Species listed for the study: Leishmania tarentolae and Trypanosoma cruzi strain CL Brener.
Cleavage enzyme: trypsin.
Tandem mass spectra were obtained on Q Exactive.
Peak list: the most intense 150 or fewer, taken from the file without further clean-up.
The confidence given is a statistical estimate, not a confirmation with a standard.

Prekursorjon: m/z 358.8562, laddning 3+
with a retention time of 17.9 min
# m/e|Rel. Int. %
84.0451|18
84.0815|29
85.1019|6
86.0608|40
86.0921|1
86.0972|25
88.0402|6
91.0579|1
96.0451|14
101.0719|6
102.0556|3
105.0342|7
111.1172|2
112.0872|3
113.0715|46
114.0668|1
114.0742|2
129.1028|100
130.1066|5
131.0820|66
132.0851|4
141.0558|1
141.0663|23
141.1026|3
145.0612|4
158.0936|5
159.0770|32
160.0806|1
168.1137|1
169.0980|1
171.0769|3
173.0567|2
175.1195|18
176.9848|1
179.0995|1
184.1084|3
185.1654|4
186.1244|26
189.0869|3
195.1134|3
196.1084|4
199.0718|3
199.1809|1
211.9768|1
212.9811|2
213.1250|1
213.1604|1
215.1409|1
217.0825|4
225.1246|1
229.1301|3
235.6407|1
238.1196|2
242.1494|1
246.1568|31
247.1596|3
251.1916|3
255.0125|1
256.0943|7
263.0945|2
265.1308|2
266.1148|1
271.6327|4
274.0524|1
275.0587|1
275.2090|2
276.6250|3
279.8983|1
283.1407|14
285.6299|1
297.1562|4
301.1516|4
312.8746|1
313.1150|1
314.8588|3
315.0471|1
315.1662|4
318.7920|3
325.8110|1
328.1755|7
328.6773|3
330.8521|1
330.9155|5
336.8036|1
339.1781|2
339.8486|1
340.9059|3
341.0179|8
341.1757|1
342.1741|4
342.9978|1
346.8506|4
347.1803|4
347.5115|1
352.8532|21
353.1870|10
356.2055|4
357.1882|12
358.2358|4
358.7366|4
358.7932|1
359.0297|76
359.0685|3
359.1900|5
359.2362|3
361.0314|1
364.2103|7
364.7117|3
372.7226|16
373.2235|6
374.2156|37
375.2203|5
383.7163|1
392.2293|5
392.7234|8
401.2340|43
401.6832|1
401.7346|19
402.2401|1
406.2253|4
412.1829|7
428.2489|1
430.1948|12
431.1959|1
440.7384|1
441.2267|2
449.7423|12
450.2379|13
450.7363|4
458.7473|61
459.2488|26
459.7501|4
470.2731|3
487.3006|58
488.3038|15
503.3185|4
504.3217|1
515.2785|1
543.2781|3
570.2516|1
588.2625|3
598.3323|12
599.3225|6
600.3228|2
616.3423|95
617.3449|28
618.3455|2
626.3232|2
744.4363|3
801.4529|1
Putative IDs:
#1 GTDGKELQAR [99%]
Modified residues: none | Formula: C43H75N15O17 | Error: +0.2 ppm | Share of listed intensity explained: 66% | Backbone bonds with an ion: 9 of 9 | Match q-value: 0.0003 | Precursor neutral mass: 1073.547 Da
Peak identities: 175.1195 -> y1 +R; 246.1568 -> y2 +A; 374.2156 -> y3 +Q; 487.3006 -> y4 +L; 616.3423 -> y5 +E; 744.4363 -> y6 +K; 372.7226 -> y6^2; 801.4529 -> y7 +G; 401.2340 -> y7^2; 458.7473 -> y8^2 +D; 339.8486 -> y9^3 +T; 159.0770 -> b2 +GT; 588.2625 -> b6; 158.0936 -> y1-NH3; 229.1301 -> y2-NH3; 356.2055 -> y3-H2O; 357.1882 -> y3-NH3; 179.0995 -> y3-NH3^2; 470.2731 -> y4-NH3; 235.6407 -> y4-NH3^2; 598.3323 -> y5-H2O; 599.3225 -> y5-NH3; 364.2103 -> y6-NH3^2; 392.2293 -> y7-H2O^2; 392.7234 -> y7-NH3^2; 449.7423 -> y8-H2O^2; 450.2379 -> y8-NH3^2; 141.0663 -> b2-H2O; 256.0943 -> b3-H2O; 313.1150 -> b4-H2O; 570.2516 -> b6-H2O; 285.6299 -> b6-H2O^2; 342.1741 -> b7-H2O^2; 131.0820 -> a2; 352.8532 -> prec-H2O^3; 145.0612 -> internal DG-CO; 173.0567 -> internal DG; 186.1244 -> internal GK; 189.0869 -> internal TD-CO; 199.0718 -> internal TD-H2O; 217.0825 -> internal TD; 242.1494 -> internal LQ; 297.1562 -> internal GKE-H2O; 301.1516 -> internal DGK; 315.1662 -> internal GKE; 428.2489 -> internal GKEL; 430.1948 -> internal DGKE; 84.0451 -> imm E-H2O; 84.0815 -> imm K-NH3; 86.0972 -> imm L/I; 88.0402 -> imm D; 101.0719 -> imm Q; 102.0556 -> imm E; 112.0872 -> imm R-NH3; 132.0851 -> a2 isotope; 160.0806 -> b2 isotope; 247.1596 -> y2 isotope; 353.1870 -> prec-H2O^3 isotope; 364.7117 -> y6-NH3^2 isotope; 373.2235 -> y6^2 isotope; 375.2203 -> y3 isotope; 401.7346 -> y7^2 isotope; 402.2401 -> y7^2 2nd isotope; 431.1959 -> internal DGKE isotope; 450.7363 -> y8-NH3^2 isotope; 459.2488 -> y8^2 isotope; 459.7501 -> y8^2 2nd isotope; 488.3038 -> y4 isotope; 600.3228 -> y5-NH3 isotope; 617.3449 -> y5 isotope; 618.3455 -> y5 2nd isotope